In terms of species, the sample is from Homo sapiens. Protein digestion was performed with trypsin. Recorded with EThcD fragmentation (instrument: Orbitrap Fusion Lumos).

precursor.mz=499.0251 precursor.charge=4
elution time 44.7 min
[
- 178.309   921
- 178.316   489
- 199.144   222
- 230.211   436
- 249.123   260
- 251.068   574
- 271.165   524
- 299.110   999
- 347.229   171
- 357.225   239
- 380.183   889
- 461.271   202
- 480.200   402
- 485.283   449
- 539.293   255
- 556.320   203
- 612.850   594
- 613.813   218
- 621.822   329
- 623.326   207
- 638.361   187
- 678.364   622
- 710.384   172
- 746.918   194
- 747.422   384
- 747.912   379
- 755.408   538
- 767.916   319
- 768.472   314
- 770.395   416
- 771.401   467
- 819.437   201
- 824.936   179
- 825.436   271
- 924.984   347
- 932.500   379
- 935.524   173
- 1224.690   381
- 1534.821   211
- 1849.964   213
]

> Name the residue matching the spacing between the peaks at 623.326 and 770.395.
Between the peaks lies a gap of 147.069, matching phenylalanine (F), for which the residue mass is 147.068.

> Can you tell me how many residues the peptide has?
It has 17 residues.

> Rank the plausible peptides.
* KNPQAVLDVLEFYNSKK: very strong, 99%

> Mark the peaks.
y10++ = 621.822, y11++ = 678.364, z5 = 623.326, z6 = 770.395, z10++ = 613.813, z13++ = 755.408, z14++ = 819.437, z16++ = 924.984, b5 = 539.293, b6 = 638.361, c3 = 357.225, c4 = 485.283, c5 = 556.320, c7 = 768.472, c11 = 1224.690, c11++ = 612.850, c13 = 1534.821, c13++ = 767.916, c14++ = 824.936, c16++ = 932.500, z3+H = 347.229, z4+H = 461.271, z6+H = 771.401, z16+H = 1849.964, c14++ M+1 = 825.436

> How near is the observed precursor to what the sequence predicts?
With a calculated m/z of 499.0243, the error comes to +1.6 ppm.

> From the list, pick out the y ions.
y10 and y11.

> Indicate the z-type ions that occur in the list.
z5, z6, z10, z13, z14 and z16.

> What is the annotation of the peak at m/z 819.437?
At m/z 819.437: z14++, corresponding to the last 14 residues (QAVLDVLEFYNSKK), charge 2+.